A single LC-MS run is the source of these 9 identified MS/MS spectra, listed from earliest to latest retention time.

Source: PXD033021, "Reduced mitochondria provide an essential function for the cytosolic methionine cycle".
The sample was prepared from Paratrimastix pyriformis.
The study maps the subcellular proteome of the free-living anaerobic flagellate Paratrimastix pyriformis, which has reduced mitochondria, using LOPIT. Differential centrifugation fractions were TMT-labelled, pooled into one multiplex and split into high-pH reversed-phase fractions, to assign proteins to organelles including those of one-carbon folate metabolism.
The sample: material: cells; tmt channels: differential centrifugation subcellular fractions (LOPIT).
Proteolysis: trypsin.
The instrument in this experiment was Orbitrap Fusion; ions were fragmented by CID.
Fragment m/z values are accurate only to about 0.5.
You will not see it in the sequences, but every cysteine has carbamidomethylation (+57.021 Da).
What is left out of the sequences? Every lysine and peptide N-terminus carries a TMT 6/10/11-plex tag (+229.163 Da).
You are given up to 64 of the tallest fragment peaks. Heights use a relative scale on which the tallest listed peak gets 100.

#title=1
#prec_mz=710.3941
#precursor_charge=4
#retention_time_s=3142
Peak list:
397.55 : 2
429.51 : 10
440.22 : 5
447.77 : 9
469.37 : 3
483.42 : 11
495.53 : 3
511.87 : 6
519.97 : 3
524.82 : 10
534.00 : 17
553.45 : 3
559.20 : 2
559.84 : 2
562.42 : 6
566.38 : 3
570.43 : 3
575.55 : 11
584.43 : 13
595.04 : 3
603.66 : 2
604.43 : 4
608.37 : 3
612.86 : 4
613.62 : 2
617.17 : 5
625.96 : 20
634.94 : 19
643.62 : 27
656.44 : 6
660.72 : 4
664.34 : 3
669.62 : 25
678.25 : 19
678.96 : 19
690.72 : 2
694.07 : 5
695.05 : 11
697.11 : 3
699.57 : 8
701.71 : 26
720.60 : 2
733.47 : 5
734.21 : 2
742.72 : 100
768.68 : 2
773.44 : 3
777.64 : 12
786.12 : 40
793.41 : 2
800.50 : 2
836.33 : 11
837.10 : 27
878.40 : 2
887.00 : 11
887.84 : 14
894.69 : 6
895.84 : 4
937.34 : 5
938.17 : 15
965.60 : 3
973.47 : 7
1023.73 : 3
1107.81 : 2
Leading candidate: RAPAPATATTTSPTPAAQQPPRPAPR (prob. 99%)
Monoisotopic mass: 2837.5463 Da
Share of listed intensity explained: 46%
Protein: Cytosolic iron-sulfur protein assembly protein CIAO1 homolog (PAPYR_1294, A0ABQ8USK4)
Annotation:
- 742.72: y14++
- 786.12: y15++
- 678.25: b12++
- 634.94: b11++
- 534.00: b9++
- 584.43: b10++
- 777.64: b14++
- 483.42: b8++
- 836.33: y16++
- 887.00: y17++
- 447.77: b7++
- 894.69: b7+
- 694.07: y13++
- 895.84: b7+ isotope
- 1023.73: y20++
- 965.60: b8+
- 608.37: b4-NH3+
- 793.41: b6+

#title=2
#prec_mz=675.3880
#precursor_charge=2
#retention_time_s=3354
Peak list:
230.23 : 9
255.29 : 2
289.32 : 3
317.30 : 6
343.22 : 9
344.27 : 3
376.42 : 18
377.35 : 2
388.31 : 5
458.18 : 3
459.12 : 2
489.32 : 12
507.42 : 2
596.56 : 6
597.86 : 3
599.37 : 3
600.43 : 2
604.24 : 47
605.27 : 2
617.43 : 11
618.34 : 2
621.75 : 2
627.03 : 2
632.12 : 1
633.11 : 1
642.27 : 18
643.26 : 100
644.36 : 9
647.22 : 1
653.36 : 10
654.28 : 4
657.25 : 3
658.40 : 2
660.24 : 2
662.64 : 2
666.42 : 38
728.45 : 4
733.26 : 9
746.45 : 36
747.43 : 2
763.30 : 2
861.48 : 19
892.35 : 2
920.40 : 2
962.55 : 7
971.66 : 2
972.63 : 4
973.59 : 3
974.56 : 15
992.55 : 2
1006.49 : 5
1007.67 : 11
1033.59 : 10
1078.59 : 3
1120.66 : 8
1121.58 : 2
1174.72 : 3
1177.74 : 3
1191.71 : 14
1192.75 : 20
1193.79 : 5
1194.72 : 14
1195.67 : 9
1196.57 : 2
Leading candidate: SATDEQIK (prob. 99%)
Monoisotopic mass: 1348.7604 Da
Share of listed intensity explained: 44%
Protein: DOCK family protein (PAPYR_8545, A0ABQ8UEL1)
Annotation:
- 604.24: b4+
- 666.42: precursor-H2O++
- 746.45: y4+
- 861.48: y5+
- 376.42: y1+
- 974.56: b7+
- 489.32: b3+ or y2+
- 617.43: y3+
- 1033.59: y7+
- 733.26: b5+
- 962.55: y6+
- 317.30: b1+
- 388.31: b2+
- 728.45: y4-H2O+
- 289.32: a1+
- 599.37: y3-H2O+
- 747.43: y4+ isotope
- 377.35: y1+ isotope
- 618.34: y3+ isotope
- 605.27: b4+ isotope

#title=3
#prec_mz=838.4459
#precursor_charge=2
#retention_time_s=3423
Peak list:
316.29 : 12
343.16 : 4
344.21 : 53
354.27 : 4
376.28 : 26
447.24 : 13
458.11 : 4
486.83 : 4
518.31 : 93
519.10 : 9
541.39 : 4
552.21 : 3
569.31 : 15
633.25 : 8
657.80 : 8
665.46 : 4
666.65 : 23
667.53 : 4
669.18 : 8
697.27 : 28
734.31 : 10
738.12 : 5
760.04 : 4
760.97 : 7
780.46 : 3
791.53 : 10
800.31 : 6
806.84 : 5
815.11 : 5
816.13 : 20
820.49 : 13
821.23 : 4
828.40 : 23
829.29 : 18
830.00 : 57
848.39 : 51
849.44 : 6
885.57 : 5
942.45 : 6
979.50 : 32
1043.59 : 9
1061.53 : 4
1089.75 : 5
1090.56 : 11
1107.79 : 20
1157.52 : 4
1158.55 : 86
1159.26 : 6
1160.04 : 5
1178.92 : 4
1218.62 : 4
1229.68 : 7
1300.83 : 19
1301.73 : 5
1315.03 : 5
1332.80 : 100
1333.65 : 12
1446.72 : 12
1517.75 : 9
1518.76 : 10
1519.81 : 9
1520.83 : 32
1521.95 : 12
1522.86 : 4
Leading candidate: NPQQMGGTDAAK (prob. 99%)
Monoisotopic mass: 1674.8765 Da
Share of listed intensity explained: 63%
Protein: Amidohydrolase family protein (PAPYR_5732, A0ABQ8UP84)
Annotation:
- 1332.80: y11+
- 518.31: y3+
- 1158.55: b9+
- 344.21: b1+
- 848.39: y7+
- 979.50: y8+
- 697.27: b4+
- 376.28: y1+
- 828.40: b5+
- 569.31: b3+
- 447.24: y2+
- 316.29: a1+
- 1333.65: y11+ isotope
- 1090.56: y9-NH3+
- 791.53: y6+
- 734.31: y5+
- 1043.59: b8+
- 657.80: y11-H2O++
- 633.25: y4+
- 1229.68: b10+
- 942.45: b7+
- 849.44: y7+ isotope
- 885.57: b6+
- 541.39: a3+
- 1218.62: y10-NH3+
- 552.21: b3-NH3+

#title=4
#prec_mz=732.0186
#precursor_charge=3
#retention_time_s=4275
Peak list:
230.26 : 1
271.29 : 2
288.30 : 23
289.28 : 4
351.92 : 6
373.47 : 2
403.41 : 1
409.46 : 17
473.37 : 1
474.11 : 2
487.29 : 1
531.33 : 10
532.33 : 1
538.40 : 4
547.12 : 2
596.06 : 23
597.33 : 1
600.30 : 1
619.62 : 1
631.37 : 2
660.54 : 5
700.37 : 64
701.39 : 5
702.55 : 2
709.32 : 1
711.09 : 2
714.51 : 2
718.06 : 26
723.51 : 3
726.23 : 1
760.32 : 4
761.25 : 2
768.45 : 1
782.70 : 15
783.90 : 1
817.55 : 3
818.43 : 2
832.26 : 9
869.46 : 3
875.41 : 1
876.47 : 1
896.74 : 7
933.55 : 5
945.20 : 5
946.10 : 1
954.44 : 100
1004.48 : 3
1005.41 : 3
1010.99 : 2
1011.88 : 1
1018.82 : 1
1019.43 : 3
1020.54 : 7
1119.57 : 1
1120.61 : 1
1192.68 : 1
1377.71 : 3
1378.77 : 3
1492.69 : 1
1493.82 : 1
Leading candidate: KDDEEDEDEVEDLR (prob. 99%)
Monoisotopic mass: 2193.0327 Da
Share of listed intensity explained: 40%
Protein: Periodic tryptophan protein 1 (PAPYR_5150, A0ABQ8UIM8)
Annotation:
- 718.06: b8++
- 288.30: y2+
- 596.06: b6++
- 409.46: b3++
- 782.70: b9++
- 832.26: b10++
- 896.74: b11++
- 351.92: b2++
- 945.20: b12-H2O++
- 660.54: b7++
- 538.40: b5++
- 760.32: y6+
- 1377.71: y11+
- 1004.48: y8+
- 1378.77: y11+ isotope
- 817.55: b3+
- 1005.41: y8+ isotope
- 474.11: b4++
- 631.37: y5+
- 1493.82: y12+ isotope
- 1492.69: y12+
- 1119.57: y9+

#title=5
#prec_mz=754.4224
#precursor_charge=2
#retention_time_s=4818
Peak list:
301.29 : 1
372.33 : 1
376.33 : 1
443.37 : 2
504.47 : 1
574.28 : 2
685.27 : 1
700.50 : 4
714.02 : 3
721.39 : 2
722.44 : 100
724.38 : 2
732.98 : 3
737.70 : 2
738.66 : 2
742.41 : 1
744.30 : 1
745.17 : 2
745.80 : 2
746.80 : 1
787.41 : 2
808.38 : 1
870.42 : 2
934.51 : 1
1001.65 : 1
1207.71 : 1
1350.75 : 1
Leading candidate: AAAMM[+15.9949]SPLNK (prob. 90%)
Monoisotopic mass: 1506.8304 Da
Share of listed intensity explained: 8%
Protein: V-type proton ATPase subunit H (PAPYR_4911, A0ABQ8UIR4)
Annotation:
- 700.50: y4+
- 574.28: b4+
- 787.41: y5+
- 721.39: b5+
- 376.33: y1+

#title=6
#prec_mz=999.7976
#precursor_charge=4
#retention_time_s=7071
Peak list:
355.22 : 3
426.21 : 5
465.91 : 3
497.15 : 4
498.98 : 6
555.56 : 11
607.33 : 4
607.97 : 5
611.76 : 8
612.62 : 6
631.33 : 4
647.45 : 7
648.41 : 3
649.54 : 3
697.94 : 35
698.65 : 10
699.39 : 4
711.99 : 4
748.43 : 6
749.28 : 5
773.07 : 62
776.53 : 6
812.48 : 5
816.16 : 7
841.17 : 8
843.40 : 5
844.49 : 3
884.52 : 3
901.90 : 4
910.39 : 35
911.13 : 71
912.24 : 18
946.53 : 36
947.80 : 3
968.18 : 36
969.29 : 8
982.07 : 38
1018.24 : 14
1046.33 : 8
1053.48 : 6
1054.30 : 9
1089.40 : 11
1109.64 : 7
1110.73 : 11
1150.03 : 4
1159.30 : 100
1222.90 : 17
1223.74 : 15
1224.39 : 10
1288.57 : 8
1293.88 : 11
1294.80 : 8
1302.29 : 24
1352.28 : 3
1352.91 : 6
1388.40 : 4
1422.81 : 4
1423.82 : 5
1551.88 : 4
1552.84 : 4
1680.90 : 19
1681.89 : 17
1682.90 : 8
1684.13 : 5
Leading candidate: IGTNM[+15.9949]YALLAEEEPQEAAPVQTPPKPVAAEK (prob. 99%)
Monoisotopic mass: 3995.1534 Da
Share of listed intensity explained: 42%
Protein: Hyaluronan/mRNA-binding protein domain-containing protein (PAPYR_10430, A0ABQ8U5Z8)
Annotation:
- 773.07: y18+++
- 982.07: y15++
- 946.53: y14++
- 697.94: y16+++ or y9++
- 1680.90: b13+
- 1222.90: b9+
- 1681.89: b13+ isotope
- 1223.74: b9+ isotope
- 1018.24: b16++
- 555.56: b8++
- 1089.40: b18++
- 1293.88: b10+
- 1046.33: y16++
- 1294.80: b10+ isotope
- 841.17: b13++
- 816.16: y19+++
- 1109.64: b8+
- 647.45: y4+
- 1552.84: b12+ isotope
- 1422.81: b11+
- 1551.88: b12+
- 648.41: y4+ isotope
- 1352.28: y21++

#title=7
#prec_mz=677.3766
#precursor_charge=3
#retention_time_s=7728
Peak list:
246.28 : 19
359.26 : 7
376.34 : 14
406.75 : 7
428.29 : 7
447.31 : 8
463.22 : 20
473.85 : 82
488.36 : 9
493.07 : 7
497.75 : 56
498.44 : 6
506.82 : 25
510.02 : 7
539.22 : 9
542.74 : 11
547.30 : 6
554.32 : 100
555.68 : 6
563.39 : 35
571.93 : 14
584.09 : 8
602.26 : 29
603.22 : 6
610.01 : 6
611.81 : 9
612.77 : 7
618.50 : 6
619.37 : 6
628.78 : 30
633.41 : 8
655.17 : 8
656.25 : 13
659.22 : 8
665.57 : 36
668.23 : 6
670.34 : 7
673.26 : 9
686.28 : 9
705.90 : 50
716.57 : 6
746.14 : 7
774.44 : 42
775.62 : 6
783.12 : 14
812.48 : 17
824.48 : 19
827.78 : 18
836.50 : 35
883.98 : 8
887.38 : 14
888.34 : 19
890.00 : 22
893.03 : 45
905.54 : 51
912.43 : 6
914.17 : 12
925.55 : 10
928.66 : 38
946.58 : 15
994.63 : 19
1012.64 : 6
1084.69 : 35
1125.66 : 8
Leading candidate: VVTGPEISLMTANELAR (prob. 99%)
Monoisotopic mass: 2029.1081 Da
Share of listed intensity explained: 60%
Protein: Ion-transporting P-type ATPase (PAPYR_4955, A0ABQ8ULM8)
Annotation:
- 554.32: b9-H2O++
- 497.75: b8-H2O++
- 905.54: y8+
- 705.90: b12-H2O++
- 893.03: b15++
- 774.44: y7+
- 928.66: b16++
- 665.57: y12-H2O++ or b5-H2O+
- 563.39: b9++
- 836.50: b14++
- 628.78: b10++
- 602.26: y5+
- 506.82: b8++
- 994.63: b8-H2O+
- 246.28: y2+
- 812.48: b6+
- 925.55: b7+
- 488.36: y4+
- 673.26: y6+
- 883.98: b15-H2O++
- 1125.66: b9+
- 359.26: y3+
- 428.29: b2+
- 510.02: y9++
- 775.62: y7+ isotope
- 603.22: y5+ isotope
- 610.01: y11++
- 1012.64: b8+

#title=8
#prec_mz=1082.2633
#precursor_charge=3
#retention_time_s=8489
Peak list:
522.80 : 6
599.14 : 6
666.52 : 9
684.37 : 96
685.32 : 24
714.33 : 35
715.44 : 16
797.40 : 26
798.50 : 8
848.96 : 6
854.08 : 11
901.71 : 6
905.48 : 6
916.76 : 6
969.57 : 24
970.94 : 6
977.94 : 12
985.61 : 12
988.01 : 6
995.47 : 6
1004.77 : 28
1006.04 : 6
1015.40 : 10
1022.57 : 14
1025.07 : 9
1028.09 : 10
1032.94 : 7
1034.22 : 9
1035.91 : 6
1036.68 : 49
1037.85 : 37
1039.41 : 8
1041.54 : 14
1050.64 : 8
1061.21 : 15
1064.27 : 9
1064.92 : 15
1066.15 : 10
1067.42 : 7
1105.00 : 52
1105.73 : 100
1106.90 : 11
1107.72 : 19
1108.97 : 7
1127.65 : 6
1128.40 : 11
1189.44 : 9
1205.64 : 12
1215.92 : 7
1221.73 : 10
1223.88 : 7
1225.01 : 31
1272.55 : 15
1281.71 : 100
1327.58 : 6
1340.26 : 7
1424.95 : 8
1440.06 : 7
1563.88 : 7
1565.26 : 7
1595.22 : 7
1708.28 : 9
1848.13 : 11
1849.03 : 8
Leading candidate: ALGATAPSAASGPAAGLIESTNAPAAIPVEIAR (prob. 90%)
Monoisotopic mass: 3243.7666 Da
Share of listed intensity explained: 55%
Protein: Calpain-type cysteine protease ADL1 (PAPYR_1126, A0ABQ8V085)
Annotation:
- 1281.71: b13+
- 684.37: y6+
- 1105.00: b23++
- 1036.68: y10+
- 1037.85: y10+ isotope
- 714.33: b6+
- 1225.01: b26++
- 797.40: y7+
- 969.57: b9+
- 685.32: y6+ isotope
- 1107.72: y11+
- 715.44: b6+ isotope
- 1022.57: b10-H2O+ or y21-NH3++
- 854.08: b18++
- 1221.73: y12+
- 666.52: y6-H2O+
- 1189.44: b25++
- 1050.64: y22-H2O++
- 798.50: y7+ isotope
- 1215.92: b26-H2O++
- 1127.65: b11+

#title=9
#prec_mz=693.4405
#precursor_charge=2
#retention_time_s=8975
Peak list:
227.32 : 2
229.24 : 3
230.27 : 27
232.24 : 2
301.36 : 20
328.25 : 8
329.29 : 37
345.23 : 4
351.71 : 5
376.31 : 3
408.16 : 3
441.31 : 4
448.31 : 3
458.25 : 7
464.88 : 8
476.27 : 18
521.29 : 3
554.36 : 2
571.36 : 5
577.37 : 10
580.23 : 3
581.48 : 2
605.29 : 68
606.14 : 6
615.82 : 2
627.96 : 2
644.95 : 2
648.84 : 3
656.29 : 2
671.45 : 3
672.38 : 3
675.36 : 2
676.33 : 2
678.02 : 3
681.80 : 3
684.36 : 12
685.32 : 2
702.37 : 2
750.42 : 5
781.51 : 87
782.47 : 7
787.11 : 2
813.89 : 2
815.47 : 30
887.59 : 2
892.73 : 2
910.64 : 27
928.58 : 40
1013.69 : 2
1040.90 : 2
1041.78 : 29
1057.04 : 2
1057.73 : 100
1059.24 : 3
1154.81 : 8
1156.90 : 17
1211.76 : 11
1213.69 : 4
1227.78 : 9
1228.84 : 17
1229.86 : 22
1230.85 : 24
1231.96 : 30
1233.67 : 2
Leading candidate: VFEPILLLGR (prob. 99%)
Monoisotopic mass: 1384.8645 Da
Share of listed intensity explained: 68%
Protein: 40S ribosomal protein S16-1 (PAPYR_5594, A0ABQ8UHB8)
Annotation:
- 1057.73: y9+
- 781.51: y7+
- 605.29: b3+
- 928.58: b6+
- 329.29: b1+
- 815.47: b5+
- 1041.78: b7+
- 910.64: y8+
- 301.36: a1+
- 476.27: b2+
- 1211.76: b9+
- 577.37: a3+
- 328.25: y3-NH3+
- 1154.81: b8+
- 782.47: y7+ isotope
- 606.14: b3+ isotope
- 571.36: y5+
- 345.23: y3+
- 441.31: y4-NH3+
- 448.31: a2+
- 702.37: b4+
- 232.24: y2+
- 1013.69: a7+
- 554.36: y5-NH3+